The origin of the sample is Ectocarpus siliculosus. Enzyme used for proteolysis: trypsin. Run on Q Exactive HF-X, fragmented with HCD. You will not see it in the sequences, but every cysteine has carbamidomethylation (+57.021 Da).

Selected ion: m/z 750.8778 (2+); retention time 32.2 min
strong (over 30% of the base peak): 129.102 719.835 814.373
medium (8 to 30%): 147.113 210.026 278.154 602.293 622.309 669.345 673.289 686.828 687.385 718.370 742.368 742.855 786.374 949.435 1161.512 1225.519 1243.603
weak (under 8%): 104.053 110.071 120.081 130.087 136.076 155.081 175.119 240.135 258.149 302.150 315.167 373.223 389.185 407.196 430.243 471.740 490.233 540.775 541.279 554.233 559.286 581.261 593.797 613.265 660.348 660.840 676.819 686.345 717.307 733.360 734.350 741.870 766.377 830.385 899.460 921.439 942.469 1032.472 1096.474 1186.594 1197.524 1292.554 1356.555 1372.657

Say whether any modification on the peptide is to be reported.
The answer is no.

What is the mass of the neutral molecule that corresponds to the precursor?
Evaluating 2 × (m/z − 1.00728) gives 1499.741 Da.

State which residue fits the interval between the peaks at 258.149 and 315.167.
Peak-to-peak difference 57.018; matches glycine (G), residue mass 57.021.

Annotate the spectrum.
602.293,y4
717.307,y5 +D
814.373,y6 +P
942.469,y7 +K
471.740,y7++
1186.594,y9 +PF
593.797,y9++
1243.603,y10 +G
622.309,y10++
1372.657,y11 +E
686.828,y11++
258.149,b2 +KE
315.167,b3 +G
559.286,b5 +PF
687.385,b6 +K
899.460,b8 +PD
660.348,b11++ +TYR
240.135,b2-H2O
541.279,b5-H2O
741.870,p-H2O++
742.368,p-NH3++
302.150,int GPF
373.223,int PFK
430.243,int GPFK
120.081,Imm-F
136.076,Imm-Y

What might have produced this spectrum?
- KEGPFKPDTYRY | confident, 99%
Probable co-eluting peptide: TREGNDLYM(+15.99)EMK (2+, m/z 751.84): y1 147.113, y2 278.154, y3 407.196, y4 554.233, b6 673.289, b7 786.374, b8 949.435, b9 1096.474, b10 1225.519, b11 1356.555